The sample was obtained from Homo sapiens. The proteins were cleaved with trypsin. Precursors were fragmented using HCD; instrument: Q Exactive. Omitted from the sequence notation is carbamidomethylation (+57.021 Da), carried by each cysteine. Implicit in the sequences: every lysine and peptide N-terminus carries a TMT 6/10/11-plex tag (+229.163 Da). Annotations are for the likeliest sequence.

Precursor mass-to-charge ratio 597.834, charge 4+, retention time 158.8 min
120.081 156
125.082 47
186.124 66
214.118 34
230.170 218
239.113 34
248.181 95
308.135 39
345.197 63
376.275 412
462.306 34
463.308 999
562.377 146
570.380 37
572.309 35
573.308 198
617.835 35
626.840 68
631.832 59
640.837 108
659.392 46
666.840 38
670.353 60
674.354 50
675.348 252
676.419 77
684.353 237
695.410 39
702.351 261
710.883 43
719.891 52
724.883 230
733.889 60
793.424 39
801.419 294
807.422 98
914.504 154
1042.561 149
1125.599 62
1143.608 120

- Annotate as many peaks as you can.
  376.275 (y1), 463.308 (y2), 562.377 (y3), 676.419 (y4), 345.197 (b1), 573.308 (b3), 702.351 (b4), 801.419 (b5), 914.504 (b6), 1042.561 (b7), 1143.608 (b8), 640.837 (b9^2), 684.353 (b10^2), 733.889 (b11^2), 807.422 (b12^2), 659.392 (y4-NH3), 1125.599 (b8-H2O), 631.832 (b9-H2O^2), 675.348 (b10-H2O^2), 724.883 (b11-H2O^2), 674.354 (a4), 186.124 (int. VN-CO), 214.118 (int. VN), 239.113 (int. TH), 120.081 (immonium F), 230.170 (whole tag)

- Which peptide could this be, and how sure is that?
  DLDEVLQTHSVFVNVSK (very strong, 99%)

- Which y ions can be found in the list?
  y1, y2, y3 and y4.

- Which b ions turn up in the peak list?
  b1, b3, b4, b5, b6, b7, b8, b9, b10, b11 and b12.

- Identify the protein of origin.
  Ribosome maturation protein SBDS (SBDS, Q9Y3A5), residues 46 to 62.